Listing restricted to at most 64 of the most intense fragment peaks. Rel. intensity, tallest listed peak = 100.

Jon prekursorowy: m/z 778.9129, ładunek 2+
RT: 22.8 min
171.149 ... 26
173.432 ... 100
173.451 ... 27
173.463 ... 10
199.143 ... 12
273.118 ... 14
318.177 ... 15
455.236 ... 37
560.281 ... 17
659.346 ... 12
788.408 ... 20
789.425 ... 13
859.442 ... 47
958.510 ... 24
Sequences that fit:
1. VVTNGQVAGYIHGGGK (prob. 90%)
Mass error: +0.4 ppm
Bond coverage: 6 of 15
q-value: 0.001
Measured neutral mass: 1555.811 Da
Stretches of unproven order: T3-Q6, G9-I11, G13-K16
Assigned peaks: a(2) (171.149), b(2) (199.143), int(TNG) (273.118), y(4) (318.177), y(5) (455.236), y(8) (788.408), y(9) (859.442), y(10) (958.510)

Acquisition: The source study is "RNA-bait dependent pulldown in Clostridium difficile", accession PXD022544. The sample is from Clostridioides difficile 630. Recorded for this sample: strain: 630; material: cell lysate; extract: RNA-bait pull-down eluate (streptavidin beads). The protease here was trypsin. Fragmentation: HCD; instrument: Orbitrap Fusion.